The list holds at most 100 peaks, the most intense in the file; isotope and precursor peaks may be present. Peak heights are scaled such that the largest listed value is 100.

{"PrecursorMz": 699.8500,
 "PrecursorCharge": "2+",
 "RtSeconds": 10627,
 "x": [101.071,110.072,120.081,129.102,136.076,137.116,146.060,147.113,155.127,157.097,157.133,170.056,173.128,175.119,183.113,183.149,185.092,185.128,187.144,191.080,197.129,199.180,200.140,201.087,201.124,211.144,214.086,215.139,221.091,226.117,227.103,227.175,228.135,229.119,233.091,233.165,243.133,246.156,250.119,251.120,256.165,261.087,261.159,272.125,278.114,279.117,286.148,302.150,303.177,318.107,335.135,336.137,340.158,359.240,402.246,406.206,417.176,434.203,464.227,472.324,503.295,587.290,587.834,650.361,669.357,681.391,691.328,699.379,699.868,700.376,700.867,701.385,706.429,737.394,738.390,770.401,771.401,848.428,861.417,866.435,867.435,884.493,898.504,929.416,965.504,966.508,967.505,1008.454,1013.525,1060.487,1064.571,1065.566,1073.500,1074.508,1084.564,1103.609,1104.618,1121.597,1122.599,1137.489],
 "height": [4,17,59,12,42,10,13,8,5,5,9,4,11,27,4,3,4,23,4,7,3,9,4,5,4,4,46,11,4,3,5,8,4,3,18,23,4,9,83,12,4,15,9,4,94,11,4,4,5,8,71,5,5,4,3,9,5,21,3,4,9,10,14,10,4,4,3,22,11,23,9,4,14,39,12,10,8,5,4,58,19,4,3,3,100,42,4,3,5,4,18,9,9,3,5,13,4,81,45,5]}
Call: NYGVVESFTVQR
Est. probability: 90%
Theoretical neutral mass: 1397.6939 Da
Explained intensity: 66%
Precursor neutral mass: 1397.685 Da
Order not shown by the fragments: N1-Y2
Peak identities: 101.071 [imm(Q)], 120.081 [imm(F)], 129.102 [GV-CO internal], 136.076 [imm(Y)], 157.097 [GV internal], 173.128 [TV-CO internal], 175.119 [y1], 183.113 [TV-H2O internal], 200.140 [VQ-CO internal], 201.124 [TV internal], 221.091 [YG internal], 228.135 [VQ internal], 229.119 [VE internal], 250.119 [a2], 251.120 [a2 13C], 256.165 [GVV internal], 261.087 [b2-NH3], 278.114 [b2], 279.117 [b2 13C], 286.148 [y2-NH3], 303.177 [y2], 318.107 [b3-NH3], 335.135 [b3], 336.137 [b3 13C], 402.246 [y3], 406.206 [a4], 417.176 [b4-NH3], 434.203 [b4], 503.295 [y4], 650.361 [y5], 737.394 [y6], 848.428 [y7-H2O], 866.435 [y7], 867.435 [y7 13C], 965.504 [y8], 966.508 [y8 13C], 967.505 [y8 13C2], 1064.571 [y9], 1065.566 [y9 13C], 1121.597 [y10], 1122.599 [y10 13C]

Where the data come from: This sample is of Homo sapiens origin. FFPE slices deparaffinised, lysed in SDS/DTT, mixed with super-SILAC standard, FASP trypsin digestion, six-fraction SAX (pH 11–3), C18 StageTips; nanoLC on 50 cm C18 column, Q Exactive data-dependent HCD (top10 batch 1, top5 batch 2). Conditions of this sample: material: formalin-fixed paraffin-embedded tumor tissue; clinical group: diffuse large B-cell lymphoma; mixed: patient tumor and super-SILAC cell line standard; extract: tryptic peptides, strong anion exchange fractionation. The method of fragmentation was HCD.